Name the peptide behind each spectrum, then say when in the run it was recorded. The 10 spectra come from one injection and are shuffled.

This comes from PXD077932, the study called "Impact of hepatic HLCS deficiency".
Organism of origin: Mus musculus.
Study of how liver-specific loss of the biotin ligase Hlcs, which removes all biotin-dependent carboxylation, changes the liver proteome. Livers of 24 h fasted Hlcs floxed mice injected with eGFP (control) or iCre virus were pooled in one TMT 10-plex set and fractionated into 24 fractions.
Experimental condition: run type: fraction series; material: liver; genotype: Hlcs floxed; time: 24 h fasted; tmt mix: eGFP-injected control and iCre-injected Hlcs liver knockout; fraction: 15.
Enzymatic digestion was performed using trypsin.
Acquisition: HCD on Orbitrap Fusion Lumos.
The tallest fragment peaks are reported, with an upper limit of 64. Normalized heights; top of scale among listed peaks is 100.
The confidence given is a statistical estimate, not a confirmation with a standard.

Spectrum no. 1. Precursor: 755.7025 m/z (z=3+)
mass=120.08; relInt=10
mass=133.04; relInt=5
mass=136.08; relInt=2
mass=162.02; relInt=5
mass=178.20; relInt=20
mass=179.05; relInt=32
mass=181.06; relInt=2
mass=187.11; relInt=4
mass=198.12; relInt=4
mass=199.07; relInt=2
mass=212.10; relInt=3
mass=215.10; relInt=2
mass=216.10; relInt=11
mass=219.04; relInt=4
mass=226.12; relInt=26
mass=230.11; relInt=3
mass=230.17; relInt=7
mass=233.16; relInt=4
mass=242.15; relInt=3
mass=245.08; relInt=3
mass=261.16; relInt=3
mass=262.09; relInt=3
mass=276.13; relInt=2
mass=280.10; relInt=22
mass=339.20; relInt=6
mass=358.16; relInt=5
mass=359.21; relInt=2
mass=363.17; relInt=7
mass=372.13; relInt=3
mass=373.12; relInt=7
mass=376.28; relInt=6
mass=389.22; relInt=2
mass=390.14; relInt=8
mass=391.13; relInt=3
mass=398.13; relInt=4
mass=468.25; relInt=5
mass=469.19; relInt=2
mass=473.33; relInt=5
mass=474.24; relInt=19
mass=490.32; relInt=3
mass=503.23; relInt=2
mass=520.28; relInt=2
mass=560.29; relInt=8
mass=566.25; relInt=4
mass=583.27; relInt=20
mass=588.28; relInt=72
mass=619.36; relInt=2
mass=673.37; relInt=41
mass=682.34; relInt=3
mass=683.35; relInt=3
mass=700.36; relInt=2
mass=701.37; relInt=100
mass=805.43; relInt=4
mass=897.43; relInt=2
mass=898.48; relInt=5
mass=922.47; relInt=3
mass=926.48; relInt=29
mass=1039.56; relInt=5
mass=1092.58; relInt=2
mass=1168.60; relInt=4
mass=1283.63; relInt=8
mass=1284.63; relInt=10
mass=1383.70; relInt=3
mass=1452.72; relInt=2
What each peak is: 179.05 is y1+ +C(cam), 280.10 is y2+ +T, 359.21 is b1+ +(tmt)-E, 474.24 is b2+ +D, 588.28 is b3+ +N, 701.37 is b4+ +I, 926.48 is b6+ +PQ, 1039.56 is b7+ +L, 1168.60 is b8+ +E, 1283.63 is b9+ +D, 262.09 is y2-H2O+, 390.14 is y3-H2O+, 391.13 is y3-NH3+, 503.23 is y4-H2O+, 683.35 is b4-H2O+, 1452.72 is b11-NH3+, 560.29 is a3+, 673.37 is a4+, 898.48 is a6+, 187.11 is VS internal, 198.12 is PQ-CO internal, 212.10 is QT-H2O internal, 215.10 is DV internal, 216.10 is SQ internal, 226.12 is PQ internal, 230.11 is QT internal, 233.16 is FL-CO internal, 242.15 is QL internal, 245.08 is ED internal, 261.16 is FL internal, 276.13 is QF internal, 339.20 is IPQ internal, 358.16 is LED internal, 363.17 is SQF internal, 389.22 is QFL internal, 468.25 is PQLE internal, 583.27 is PQLED internal, 682.34 is PQLEDV internal, 120.08 is Imm-F, 133.04 is Imm-C(cam), 230.17 is tag ion, 1284.63 is b9+ 13C
Suggested sequence: (tmt)-EDNIPQLEDVSQFLQTC(cam), probability 99%
Eluted at 75.3 min

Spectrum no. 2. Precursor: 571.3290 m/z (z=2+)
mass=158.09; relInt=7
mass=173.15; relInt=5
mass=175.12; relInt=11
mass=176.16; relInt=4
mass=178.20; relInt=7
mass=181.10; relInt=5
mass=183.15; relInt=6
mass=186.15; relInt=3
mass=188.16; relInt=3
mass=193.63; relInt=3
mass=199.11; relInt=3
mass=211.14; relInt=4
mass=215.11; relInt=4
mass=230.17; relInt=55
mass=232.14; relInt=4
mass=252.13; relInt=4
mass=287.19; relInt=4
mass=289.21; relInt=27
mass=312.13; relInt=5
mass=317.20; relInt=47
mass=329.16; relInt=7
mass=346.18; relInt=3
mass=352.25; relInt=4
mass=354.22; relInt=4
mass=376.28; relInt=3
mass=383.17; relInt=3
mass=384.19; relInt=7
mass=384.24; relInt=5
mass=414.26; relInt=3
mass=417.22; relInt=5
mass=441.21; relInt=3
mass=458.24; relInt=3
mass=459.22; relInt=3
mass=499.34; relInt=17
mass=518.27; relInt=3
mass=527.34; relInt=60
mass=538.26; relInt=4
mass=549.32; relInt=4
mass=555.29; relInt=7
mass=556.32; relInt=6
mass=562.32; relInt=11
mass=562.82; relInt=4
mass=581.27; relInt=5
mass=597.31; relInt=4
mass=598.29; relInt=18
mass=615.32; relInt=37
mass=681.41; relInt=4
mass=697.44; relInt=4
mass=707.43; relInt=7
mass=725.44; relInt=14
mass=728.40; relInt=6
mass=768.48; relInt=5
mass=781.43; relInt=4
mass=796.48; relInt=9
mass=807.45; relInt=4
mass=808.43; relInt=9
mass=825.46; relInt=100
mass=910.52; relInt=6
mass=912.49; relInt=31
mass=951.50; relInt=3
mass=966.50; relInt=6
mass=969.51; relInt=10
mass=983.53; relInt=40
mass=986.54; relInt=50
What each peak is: 175.12 is y1+ +R, 232.14 is y2+ +G, 346.18 is y3+ +N, 417.22 is y4+ +A, 518.27 is y5+ +T, 615.32 is y6+ +P, 728.40 is y7+ +L, 825.46 is y8+ +P, 317.20 is b1+ +(tmt)-S, 414.26 is b2+ +P, 527.34 is b3+ +L, 725.44 is b5+ +PT, 796.48 is b6+ +A, 910.52 is b7+ +N, 158.09 is y1-NH3+, 215.11 is y2-NH3+, 329.16 is y3-NH3+, 597.31 is y6-H2O+, 598.29 is y6-NH3+, 807.45 is y8-H2O+, 808.43 is y8-NH3+, 707.43 is b5-H2O+, 289.21 is a1+, 499.34 is a3+, 697.44 is a5+, 768.48 is a6+, 562.32 is parent-H2O++, 562.82 is parent-NH3++, 181.10 is PT-H2O internal, 183.15 is PL-CO internal, 199.11 is PT internal, 211.14 is PL internal, 384.19 is PTAN internal, 441.21 is PTANG internal, 230.17 is tag ion
Suggested sequence: (tmt)-SPLPTANGR, probability 99%
Eluted at 30.1 min

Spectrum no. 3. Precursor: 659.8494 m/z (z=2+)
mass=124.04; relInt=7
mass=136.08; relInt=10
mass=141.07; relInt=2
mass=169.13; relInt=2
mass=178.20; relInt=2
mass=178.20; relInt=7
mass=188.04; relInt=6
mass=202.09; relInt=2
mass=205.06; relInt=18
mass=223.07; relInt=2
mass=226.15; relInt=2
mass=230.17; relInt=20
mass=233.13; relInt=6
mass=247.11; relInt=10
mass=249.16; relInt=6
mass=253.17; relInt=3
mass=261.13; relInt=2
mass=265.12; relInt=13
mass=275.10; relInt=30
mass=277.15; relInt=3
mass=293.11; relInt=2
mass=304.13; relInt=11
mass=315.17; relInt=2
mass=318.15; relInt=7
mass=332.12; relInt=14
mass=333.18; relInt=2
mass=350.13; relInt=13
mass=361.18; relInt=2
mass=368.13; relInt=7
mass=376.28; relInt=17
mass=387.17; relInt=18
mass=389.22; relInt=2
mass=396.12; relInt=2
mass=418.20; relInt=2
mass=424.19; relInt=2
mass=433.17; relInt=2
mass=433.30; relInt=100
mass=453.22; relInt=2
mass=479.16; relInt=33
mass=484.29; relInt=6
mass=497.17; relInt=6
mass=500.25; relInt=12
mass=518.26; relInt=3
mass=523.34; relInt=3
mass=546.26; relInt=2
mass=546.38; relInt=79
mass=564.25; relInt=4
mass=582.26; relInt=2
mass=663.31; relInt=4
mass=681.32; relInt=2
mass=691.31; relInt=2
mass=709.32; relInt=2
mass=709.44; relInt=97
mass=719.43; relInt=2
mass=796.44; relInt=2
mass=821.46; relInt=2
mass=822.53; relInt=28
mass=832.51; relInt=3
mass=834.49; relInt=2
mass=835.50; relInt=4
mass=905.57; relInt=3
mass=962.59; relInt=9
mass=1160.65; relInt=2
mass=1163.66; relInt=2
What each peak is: 376.28 is y1+ +K(tmt), 433.30 is y2+ +G, 546.38 is y3+ +L, 709.44 is y4+ +Y, 822.53 is y5+ +I, 293.11 is b2+ +EY, 350.13 is b3+ +G, 497.17 is b4+ +M(ox), 905.57 is y6-CH4SO+, 962.59 is y7-CH4SO+, 275.10 is b2-H2O+, 332.12 is b3-H2O+, 433.17 is b4-CH4SO+, 479.16 is b4-H2O+, 546.26 is b5-CH4SO+, 709.32 is b6-CH4SO+, 265.12 is a2+, 205.06 is GM(ox) internal, 233.13 is M(ox)I-CO internal, 249.16 is IY-CO internal, 261.13 is M(ox)I internal, 277.15 is IY internal, 318.15 is GM(ox)I internal, 368.13 is YGM(ox) internal, 424.19 is M(ox)IY internal, 136.08 is Imm-Y, 230.17 is tag ion
Suggested sequence: EYGM(ox)IYLGK(tmt), probability 99%
Eluted at 52.9 min

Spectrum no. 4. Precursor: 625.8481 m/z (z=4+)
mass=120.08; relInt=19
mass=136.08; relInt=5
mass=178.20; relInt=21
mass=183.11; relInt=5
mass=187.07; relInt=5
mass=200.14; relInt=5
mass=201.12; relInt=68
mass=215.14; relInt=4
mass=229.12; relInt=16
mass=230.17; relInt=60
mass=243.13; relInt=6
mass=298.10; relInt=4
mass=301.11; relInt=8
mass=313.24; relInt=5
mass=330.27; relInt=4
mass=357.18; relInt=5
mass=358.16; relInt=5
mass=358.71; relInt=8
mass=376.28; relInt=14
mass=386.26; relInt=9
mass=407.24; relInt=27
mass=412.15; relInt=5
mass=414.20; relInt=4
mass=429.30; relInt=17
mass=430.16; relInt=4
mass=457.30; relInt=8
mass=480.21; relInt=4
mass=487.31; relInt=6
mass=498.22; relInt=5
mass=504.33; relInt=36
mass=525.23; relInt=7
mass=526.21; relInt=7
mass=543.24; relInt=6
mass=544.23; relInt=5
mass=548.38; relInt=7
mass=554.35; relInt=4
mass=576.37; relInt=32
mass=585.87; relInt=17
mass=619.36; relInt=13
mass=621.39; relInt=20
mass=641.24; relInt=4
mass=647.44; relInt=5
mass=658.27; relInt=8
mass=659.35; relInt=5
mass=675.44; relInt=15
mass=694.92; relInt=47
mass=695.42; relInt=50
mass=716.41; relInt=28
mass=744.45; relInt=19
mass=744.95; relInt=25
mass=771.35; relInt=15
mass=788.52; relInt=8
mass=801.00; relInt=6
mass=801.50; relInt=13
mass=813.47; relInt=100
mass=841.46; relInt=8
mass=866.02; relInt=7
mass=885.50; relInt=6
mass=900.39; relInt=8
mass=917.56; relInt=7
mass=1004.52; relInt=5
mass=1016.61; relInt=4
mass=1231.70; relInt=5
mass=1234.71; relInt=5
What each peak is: 376.28 is y1+ +K(tmt), 504.33 is y2+ +Q, 619.36 is y3+ +D, 716.41 is y4+ +P, 358.71 is y4++, 813.47 is y5+ +P, 407.24 is y5++, 585.87 is y6++ +K(tmt), 621.39 is y7++ +A, 694.92 is y8++ +F, 744.45 is y9++ +V, 801.00 is y10++ +I, 229.12 is b2+ +DL, 358.16 is b3+ +E, 544.23 is b5+ +GE, 658.27 is b6+ +N, 771.35 is b7+ +I, 900.39 is b8+ +E, 487.31 is y2-NH3+, 526.21 is b5-H2O+, 641.24 is b6-NH3+, 201.12 is a2+, 187.07 is EG internal, 215.14 is LE-CO internal, 243.13 is LE internal, 301.11 is GEN internal, 357.18 is ENI internal, 414.20 is GENI internal, 429.30 is AK(tmt) internal, 430.16 is EGEN internal, 576.37 is FAK(tmt) internal, 675.44 is VFAK(tmt) internal, 120.08 is Imm-F, 230.17 is tag ion, 695.42 is y8++ 13C, 744.95 is y9++ 13C
Suggested sequence: DLEGENIEIVFAK(tmt)PPDQK(tmt), probability 99%
Eluted at 64.3 min

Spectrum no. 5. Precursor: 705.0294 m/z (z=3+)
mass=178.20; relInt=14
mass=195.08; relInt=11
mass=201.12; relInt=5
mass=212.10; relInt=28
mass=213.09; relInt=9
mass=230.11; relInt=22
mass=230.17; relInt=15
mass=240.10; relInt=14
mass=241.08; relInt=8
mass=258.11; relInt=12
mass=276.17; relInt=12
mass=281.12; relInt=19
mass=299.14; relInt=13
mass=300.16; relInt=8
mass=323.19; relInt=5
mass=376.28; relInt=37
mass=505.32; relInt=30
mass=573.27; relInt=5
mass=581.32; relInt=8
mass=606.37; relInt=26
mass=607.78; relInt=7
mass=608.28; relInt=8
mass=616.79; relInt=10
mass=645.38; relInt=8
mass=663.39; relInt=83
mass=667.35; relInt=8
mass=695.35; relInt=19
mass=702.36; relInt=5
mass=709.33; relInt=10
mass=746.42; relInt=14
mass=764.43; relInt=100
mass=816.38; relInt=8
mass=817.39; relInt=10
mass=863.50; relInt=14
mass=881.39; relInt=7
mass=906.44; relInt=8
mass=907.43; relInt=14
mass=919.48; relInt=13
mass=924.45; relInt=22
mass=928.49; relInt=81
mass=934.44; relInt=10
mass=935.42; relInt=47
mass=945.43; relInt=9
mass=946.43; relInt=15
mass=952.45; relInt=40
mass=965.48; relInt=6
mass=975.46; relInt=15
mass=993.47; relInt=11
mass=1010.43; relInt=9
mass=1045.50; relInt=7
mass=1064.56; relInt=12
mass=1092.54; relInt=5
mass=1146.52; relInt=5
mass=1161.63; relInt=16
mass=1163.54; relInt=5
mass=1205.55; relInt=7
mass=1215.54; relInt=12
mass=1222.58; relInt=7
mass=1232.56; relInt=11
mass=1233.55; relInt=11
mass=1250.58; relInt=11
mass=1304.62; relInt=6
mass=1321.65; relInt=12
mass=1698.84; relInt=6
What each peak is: 376.28 is y1+ +K(tmt), 505.32 is y2+ +E, 606.37 is y3+ +T, 663.39 is y4+ +G, 764.43 is y5+ +T, 863.50 is y6+ +V, 1161.63 is y10+, 581.32 is y10++, 928.49 is y16++, 258.11 is b2+ +QE, 952.45 is b8+, 1163.54 is b11+ +PGG, 1250.58 is b12+ +S, 645.38 is y4-H2O+, 323.19 is y4-H2O++, 746.42 is y5-H2O+, 919.48 is y16-H2O++, 240.10 is b2-H2O+, 241.08 is b2-NH3+, 608.28 is b5-NH3+, 709.33 is b6-NH3+, 934.44 is b8-H2O+, 935.42 is b8-NH3+, 1146.52 is b11-NH3+, 573.27 is b11-H2O++, 1232.56 is b12-H2O+, 1233.55 is b12-NH3+, 616.79 is b12-H2O++, 230.11 is a2+, 924.45 is a8+, 1222.58 is a12+, 201.12 is VT internal, 212.10 is PN internal, 299.14 is PGGS internal, 695.35 is PNRTPE internal, 230.17 is tag ion
Suggested sequence: QEPNRTPEPGGSVTGTEK(tmt), probability 99%
Eluted at 25.8 min

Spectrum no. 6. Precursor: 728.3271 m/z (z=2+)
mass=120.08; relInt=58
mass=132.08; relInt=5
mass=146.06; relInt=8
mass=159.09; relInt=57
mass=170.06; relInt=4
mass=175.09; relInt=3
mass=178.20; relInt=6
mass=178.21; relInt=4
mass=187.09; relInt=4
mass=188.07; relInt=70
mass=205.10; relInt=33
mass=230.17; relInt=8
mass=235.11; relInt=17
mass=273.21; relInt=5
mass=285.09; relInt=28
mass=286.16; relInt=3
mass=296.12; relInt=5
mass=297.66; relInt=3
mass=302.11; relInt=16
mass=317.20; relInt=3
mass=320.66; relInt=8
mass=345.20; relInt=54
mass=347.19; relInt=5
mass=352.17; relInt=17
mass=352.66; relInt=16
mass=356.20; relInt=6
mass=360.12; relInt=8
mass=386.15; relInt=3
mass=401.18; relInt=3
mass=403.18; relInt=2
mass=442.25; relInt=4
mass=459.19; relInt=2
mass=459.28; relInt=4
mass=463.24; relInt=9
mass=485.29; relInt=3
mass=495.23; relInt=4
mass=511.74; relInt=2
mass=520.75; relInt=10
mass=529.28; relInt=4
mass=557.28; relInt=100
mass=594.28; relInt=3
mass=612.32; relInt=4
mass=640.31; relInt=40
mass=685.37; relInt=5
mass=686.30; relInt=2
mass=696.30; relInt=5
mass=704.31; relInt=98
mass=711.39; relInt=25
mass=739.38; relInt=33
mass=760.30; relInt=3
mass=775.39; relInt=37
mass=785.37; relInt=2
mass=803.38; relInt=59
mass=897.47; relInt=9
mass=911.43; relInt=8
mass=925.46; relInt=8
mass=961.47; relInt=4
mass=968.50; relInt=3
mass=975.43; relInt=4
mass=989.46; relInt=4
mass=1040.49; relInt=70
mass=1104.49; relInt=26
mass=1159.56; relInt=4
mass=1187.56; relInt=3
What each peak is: 205.10 is y1+ +W, 352.17 is y2+ +F, 345.20 is b1+ +(tmt)-D, 442.25 is b2+ +P, 557.28 is b3+ +D, 704.31 is b4+ +M(ox), 803.38 is b5+ +V, 989.46 is b6+ +W, 1104.49 is b7+ +D, 187.09 is y1-H2O+, 640.31 is b4-CH4SO+, 686.30 is b4-H2O+, 739.38 is b5-CH4SO+, 785.37 is b5-H2O+, 925.46 is b6-CH4SO+, 1040.49 is b7-CH4SO+, 1187.56 is b8-CH4SO+, 317.20 is a1+, 529.28 is a3+, 775.39 is a5+, 961.47 is a6+, 286.16 is VW internal, 302.11 is WD internal, 360.12 is PDM(ox) internal, 401.18 is VWD internal, 459.19 is PDM(ox)V internal, 760.30 is PDM(ox)VWD internal, 120.08 is Imm-F, 159.09 is Imm-W, 230.17 is tag ion
Suggested sequence: (tmt)-DPDM(ox)VWDFW, probability 99%
Eluted at 80.6 min

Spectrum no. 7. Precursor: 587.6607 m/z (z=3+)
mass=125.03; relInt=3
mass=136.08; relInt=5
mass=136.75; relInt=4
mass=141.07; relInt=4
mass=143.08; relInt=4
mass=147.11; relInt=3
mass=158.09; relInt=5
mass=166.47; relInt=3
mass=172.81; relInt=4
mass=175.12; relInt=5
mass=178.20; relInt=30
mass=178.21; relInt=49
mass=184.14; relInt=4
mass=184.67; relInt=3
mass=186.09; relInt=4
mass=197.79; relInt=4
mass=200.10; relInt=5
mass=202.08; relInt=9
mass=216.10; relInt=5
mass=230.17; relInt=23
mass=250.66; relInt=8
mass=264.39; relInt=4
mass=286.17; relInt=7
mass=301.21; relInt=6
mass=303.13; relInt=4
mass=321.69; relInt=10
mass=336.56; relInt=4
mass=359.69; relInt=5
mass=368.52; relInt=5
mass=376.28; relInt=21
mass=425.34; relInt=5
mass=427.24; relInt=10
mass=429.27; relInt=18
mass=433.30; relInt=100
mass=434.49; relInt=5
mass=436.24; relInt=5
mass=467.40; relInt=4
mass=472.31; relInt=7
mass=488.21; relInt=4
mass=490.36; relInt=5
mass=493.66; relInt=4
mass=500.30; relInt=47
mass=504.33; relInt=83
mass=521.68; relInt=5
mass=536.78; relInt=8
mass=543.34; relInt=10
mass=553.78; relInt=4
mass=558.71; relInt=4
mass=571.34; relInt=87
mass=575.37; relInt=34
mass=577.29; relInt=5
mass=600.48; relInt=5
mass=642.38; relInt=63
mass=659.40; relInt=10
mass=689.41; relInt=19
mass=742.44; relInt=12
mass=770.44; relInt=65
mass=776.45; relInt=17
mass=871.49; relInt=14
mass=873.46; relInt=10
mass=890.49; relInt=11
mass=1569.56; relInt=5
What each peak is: 376.28 is y1+ +K(tmt), 433.30 is y2+ +G, 504.33 is y3+ +A, 575.37 is y4+ +A, 689.41 is y5+ +N, 776.45 is y6+ +S, 890.49 is y7+ +N, 301.21 is b1+ +(tmt)-A, 429.27 is b2+ +Q, 500.30 is b3+ +A, 571.34 is b4+ +A, 642.38 is b5+ +A, 770.44 is b6+ +Q, 871.49 is b7+ +T, 873.46 is y7-NH3+, 472.31 is a3+, 543.34 is a4+, 742.44 is a6+, 143.08 is AA internal, 158.09 is NA-CO internal, 186.09 is NA internal, 200.10 is QA internal, 202.08 is NS internal, 216.10 is TN internal, 303.13 is TNS internal, 230.17 is tag ion
Suggested sequence: (tmt)-AQAAAQTNSNAAGK(tmt), probability 99%
Eluted at 22.8 min

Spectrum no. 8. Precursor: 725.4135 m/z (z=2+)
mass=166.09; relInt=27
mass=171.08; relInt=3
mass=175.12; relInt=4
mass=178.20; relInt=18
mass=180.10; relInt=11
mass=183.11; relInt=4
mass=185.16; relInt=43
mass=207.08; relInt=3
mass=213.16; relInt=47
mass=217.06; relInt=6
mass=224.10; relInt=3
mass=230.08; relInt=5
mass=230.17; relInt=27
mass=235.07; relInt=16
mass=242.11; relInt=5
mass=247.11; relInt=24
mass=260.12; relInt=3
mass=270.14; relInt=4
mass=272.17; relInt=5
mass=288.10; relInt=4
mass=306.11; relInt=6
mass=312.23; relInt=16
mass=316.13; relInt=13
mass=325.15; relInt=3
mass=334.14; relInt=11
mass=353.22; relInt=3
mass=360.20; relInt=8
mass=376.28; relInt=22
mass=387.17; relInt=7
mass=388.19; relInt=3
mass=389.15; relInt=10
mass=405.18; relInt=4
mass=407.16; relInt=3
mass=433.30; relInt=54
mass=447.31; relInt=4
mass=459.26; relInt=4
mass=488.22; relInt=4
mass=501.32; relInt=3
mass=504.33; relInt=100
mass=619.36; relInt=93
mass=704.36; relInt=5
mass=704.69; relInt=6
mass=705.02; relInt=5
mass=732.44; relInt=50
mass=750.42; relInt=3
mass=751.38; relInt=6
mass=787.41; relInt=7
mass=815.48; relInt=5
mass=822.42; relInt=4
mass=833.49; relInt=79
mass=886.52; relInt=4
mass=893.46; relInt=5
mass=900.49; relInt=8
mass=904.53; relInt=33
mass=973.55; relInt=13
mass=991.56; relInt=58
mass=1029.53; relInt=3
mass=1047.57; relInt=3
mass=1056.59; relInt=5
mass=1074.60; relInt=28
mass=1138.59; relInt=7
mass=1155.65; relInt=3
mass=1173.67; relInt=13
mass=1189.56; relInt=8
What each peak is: 376.28 is y1+ +K(tmt), 433.30 is y2+ +G, 504.33 is y3+ +A, 619.36 is y4+ +D, 732.44 is y5+ +L, 833.49 is y6+ +T, 904.53 is y7+ +A, 991.56 is y8+ +S, 1138.59 is y9+ +M(ox), 213.16 is b2+ +VI, 312.23 is b3+ +V, 459.26 is b4+ +M(ox), 815.48 is y6-H2O+, 886.52 is y7-H2O+, 973.55 is y8-H2O+, 1074.60 is y9-CH4SO+, 1173.67 is y10-CH4SO+, 185.16 is a2+, 207.08 is M(ox)S-CO internal, 217.06 is M(ox)S-H2O internal, 235.07 is M(ox)S internal, 242.11 is SAT-H2O internal, 247.11 is VM(ox) internal, 260.12 is SAT internal, 288.10 is M(ox)SA-H2O internal, 306.11 is M(ox)SA internal, 316.13 is VM(ox)S-H2O internal, 334.14 is VM(ox)S internal, 360.20 is IVM(ox) internal, 405.18 is VM(ox)SA internal, 407.16 is M(ox)SAT internal, 230.17 is tag ion
Suggested sequence: VIVM(ox)SATLDAGK(tmt), probability 99%
Eluted at 42.1 min

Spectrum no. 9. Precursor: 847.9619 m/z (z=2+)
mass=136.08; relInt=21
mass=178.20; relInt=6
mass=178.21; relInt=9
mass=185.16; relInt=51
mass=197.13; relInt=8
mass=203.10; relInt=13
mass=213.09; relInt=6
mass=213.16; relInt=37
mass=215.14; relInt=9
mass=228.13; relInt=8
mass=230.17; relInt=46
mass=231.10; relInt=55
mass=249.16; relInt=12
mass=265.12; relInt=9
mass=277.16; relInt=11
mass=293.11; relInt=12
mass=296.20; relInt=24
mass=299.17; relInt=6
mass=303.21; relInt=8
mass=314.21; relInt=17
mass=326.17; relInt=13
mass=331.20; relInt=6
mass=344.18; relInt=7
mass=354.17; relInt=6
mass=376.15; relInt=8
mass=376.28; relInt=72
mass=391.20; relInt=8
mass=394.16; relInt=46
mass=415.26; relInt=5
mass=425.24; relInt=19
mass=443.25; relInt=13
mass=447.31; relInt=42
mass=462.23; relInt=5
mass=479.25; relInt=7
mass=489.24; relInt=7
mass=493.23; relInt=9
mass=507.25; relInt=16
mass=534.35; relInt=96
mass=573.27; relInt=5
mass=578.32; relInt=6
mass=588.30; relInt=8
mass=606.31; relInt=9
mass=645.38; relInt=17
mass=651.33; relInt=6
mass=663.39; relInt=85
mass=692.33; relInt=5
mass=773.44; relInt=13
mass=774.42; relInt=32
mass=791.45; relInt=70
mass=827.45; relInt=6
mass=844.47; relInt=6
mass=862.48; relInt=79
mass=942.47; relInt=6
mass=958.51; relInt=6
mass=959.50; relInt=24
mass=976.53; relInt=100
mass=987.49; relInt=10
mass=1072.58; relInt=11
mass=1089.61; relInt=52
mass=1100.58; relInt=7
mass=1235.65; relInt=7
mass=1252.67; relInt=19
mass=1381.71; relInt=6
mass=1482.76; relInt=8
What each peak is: 376.28 is y1+ +K(tmt), 447.31 is y2+ +A, 534.35 is y3+ +S, 663.39 is y4+ +E, 791.45 is y5+ +Q, 862.48 is y6+ +A, 976.53 is y7+ +N, 1089.61 is y8+ +L, 1252.67 is y9+ +Y, 1381.71 is y10+ +E, 1482.76 is y11+ +T, 213.16 is b2+ +VI, 314.21 is b3+ +T, 443.25 is b4+ +E, 606.31 is b5+ +Y, 645.38 is y4-H2O+, 773.44 is y5-H2O+, 774.42 is y5-NH3+, 844.47 is y6-H2O+, 958.51 is y7-H2O+, 959.50 is y7-NH3+, 1072.58 is y8-NH3+, 1235.65 is y9-NH3+, 296.20 is b3-H2O+, 425.24 is b4-H2O+, 588.30 is b5-H2O+, 185.16 is a2+, 415.26 is a4+, 578.32 is a5+, 197.13 is IT-H2O internal, 203.10 is TE-CO internal, 213.09 is TE-H2O internal, 215.14 is IT internal, 228.13 is LN internal, 231.10 is TE internal, 249.16 is YL-CO internal, 265.12 is EY-CO internal, 277.16 is YL internal, 293.11 is EY internal, 299.17 is LNA internal, 326.17 is ITE-H2O internal, 344.18 is ITE internal, 376.15 is TEY-H2O internal, 391.20 is YLN internal, 394.16 is TEY internal, 462.23 is YLNA internal, 507.25 is ITEY internal, 136.08 is Imm-Y, 230.17 is tag ion
Suggested sequence: VITEYLNAQESAK(tmt), probability 99%
Eluted at 51.1 min

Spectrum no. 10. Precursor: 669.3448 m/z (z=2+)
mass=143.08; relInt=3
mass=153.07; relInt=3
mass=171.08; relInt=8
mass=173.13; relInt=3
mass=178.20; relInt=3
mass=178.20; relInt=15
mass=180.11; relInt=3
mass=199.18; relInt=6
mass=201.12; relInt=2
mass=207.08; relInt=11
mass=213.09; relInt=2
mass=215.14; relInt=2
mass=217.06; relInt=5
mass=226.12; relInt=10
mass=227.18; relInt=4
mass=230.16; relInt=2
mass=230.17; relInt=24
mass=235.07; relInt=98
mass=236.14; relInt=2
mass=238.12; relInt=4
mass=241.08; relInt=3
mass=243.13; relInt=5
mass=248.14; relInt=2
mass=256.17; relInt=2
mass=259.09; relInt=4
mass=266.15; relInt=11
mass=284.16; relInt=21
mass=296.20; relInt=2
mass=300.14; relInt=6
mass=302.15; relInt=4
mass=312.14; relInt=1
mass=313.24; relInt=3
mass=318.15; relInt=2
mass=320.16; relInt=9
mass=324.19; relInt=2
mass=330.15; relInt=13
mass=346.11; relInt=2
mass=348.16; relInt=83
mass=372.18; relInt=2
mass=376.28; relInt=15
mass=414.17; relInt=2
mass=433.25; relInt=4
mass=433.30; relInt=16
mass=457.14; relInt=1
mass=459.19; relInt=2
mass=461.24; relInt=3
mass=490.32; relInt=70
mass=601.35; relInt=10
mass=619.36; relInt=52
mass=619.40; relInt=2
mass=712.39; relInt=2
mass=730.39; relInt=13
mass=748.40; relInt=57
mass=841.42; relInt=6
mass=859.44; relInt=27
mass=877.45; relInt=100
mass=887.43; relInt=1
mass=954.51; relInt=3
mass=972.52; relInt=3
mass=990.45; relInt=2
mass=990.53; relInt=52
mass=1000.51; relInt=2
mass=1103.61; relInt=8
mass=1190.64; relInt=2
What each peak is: 376.28 is y1+ +K(tmt), 433.30 is y2+ +G, 490.32 is y3+ +G, 619.36 is y4+ +E, 748.40 is y5+ +E, 877.45 is y6+ +E, 990.53 is y7+ +I, 1103.61 is y8+ +L, 1190.64 is y9+ +S, 235.07 is b2+ +M(ox)S, 348.16 is b3+ +L, 461.24 is b4+ +I, 601.35 is y4-H2O+, 730.39 is y5-H2O+, 859.44 is y6-H2O+, 972.52 is y7-H2O+, 171.08 is b2-CH4SO+, 217.06 is b2-H2O+, 284.16 is b3-CH4SO+, 330.15 is b3-H2O+, 207.08 is a2+, 320.16 is a3+, 433.25 is a4+, 173.13 is SL-CO internal, 199.18 is LI-CO internal, 201.12 is SL internal, 215.14 is IE-CO internal, 227.18 is LI internal, 241.08 is EE-H2O internal, 243.13 is IE internal, 259.09 is EE internal, 372.18 is IEE internal, 230.17 is tag ion
Suggested sequence: M(ox)SLIEEEGGK(tmt), probability 99%
Eluted at 37.5 min